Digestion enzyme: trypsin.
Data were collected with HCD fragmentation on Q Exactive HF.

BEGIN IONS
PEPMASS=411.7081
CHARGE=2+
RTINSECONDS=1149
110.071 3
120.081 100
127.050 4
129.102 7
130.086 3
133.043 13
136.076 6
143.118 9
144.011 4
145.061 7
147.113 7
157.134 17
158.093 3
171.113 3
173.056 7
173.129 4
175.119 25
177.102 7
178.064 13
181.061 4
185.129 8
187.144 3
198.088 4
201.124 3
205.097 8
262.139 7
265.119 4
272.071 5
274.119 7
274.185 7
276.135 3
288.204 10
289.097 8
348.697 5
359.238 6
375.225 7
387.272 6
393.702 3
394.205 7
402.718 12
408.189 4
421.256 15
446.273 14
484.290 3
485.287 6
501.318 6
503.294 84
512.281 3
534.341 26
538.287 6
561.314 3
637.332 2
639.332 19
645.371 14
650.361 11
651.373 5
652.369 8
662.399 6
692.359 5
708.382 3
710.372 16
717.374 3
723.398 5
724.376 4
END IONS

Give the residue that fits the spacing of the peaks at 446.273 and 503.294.
The step is 57.021; glycine (G) has residue mass 57.021 and matches it.

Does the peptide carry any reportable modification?
None.

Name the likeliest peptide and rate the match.
DGFGSALR
Chance of being right: 99%
Other candidates: nothing close

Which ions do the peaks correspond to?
[(120.081, "immonium F"), (145.061, "a2"), (157.134, "internal AL-28"), (158.093, "y1-17"), (173.056, "b2"), (175.119, "y1"), (177.102, "internal GF-28"), (185.129, "internal AL"), (205.097, "internal GF"), (288.204, "y2"), (359.238, "y3"), (446.273, "y4"), (485.287, "y5-18"), (503.294, "y5"), (650.361, "y6")]

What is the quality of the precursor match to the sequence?
Against the calculated m/z of 411.7089, the error is -1.8 ppm.

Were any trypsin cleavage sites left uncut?
Zero missed sites.

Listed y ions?
y1, y2, y3, y4, y5 and y6.

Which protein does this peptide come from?
K Homology domain-containing protein (LOC118313842, A0A8D3DH57), residues 330 to 337 (not unique: other genes encoding it, 1).